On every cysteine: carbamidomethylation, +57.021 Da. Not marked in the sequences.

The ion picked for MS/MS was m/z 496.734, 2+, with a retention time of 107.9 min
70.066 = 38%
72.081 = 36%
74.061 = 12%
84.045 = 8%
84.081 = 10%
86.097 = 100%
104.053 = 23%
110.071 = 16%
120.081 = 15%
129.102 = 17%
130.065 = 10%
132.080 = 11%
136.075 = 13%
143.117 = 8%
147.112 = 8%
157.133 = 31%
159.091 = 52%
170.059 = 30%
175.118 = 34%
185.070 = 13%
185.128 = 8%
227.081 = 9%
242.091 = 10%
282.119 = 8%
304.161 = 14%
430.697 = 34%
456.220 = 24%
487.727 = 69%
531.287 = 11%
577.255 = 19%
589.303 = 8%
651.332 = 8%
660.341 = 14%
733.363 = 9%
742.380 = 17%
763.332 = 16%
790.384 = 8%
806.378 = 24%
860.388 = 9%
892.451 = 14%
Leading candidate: WGAM[+15.9949]NLER (high, 99%)
PTMs: oxidation on M4
Calculated monoisotopic mass: 991.4546 Da
Matched intensity: 43%
Bond coverage: 4 of 7
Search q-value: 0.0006
Observed mass: 991.453 Da
Marked peaks:
ion	m/z
y1 +R	175.118
y2 +E	304.161
y4 +NL	531.287
y7 +GAM[+15.9949]	806.378
y7-CH4SO	742.380
parent-H2O 2+	487.727
imm. E-H2O	84.045
imm. L/I	86.097
imm. M	104.053
imm. W	159.091

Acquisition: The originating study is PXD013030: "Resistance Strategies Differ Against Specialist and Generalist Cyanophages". The sample: organism: Synechococcus; treatment: cyanophage infection. Cleavage enzyme: trypsin. Fragmentation by HCD; spectra measured on Q Exactive.